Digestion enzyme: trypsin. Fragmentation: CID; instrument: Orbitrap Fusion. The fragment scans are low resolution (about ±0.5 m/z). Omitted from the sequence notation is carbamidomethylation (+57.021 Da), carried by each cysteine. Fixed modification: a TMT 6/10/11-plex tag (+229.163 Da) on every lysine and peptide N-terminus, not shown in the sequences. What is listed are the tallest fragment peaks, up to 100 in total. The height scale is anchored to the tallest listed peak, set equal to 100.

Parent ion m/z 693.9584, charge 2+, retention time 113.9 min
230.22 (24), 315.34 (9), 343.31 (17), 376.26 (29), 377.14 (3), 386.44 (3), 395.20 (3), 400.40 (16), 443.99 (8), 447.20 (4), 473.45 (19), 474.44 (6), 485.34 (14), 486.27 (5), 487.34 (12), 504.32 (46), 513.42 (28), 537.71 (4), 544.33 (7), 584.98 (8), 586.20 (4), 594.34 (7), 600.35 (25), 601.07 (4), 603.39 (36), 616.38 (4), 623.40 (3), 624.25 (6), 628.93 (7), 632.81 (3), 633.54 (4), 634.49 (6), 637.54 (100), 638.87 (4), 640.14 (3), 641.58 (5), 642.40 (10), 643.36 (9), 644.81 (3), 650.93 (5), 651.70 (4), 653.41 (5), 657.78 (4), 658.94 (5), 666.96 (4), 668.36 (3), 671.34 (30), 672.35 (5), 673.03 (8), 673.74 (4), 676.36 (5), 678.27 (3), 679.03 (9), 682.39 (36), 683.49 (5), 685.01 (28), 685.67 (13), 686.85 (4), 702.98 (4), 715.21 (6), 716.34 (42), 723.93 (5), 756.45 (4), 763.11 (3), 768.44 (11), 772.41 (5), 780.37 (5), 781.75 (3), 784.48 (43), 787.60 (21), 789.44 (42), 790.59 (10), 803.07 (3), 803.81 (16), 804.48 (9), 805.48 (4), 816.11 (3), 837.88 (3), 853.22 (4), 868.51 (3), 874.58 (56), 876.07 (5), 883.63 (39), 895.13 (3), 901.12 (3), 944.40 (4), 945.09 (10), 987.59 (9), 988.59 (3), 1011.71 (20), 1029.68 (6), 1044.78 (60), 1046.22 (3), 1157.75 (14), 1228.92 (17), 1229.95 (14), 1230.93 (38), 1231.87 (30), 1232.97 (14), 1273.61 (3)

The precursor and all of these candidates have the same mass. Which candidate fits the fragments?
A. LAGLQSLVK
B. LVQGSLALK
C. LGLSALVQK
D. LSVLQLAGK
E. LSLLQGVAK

C, sequence LGLSALVQK.

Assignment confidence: 0.99
Annotated peaks: 315.34 a1, 343.31 b1, 376.26 y1, 377.14 y1 isotope, 400.40 b2, 485.34 a3, 487.34 y2-NH3, 504.32 y2, 513.42 b3, 600.35 b4, 603.39 y3, 653.41 b5-H2O, 671.34 b5, 672.35 b5 isotope, 685.01 precursor-H2O^2, 716.34 y4, 784.48 b6, 787.60 y5, 874.58 y6, 883.63 b7, 987.59 y7, 988.59 y7 isotope, 1011.71 b8, 1044.78 y8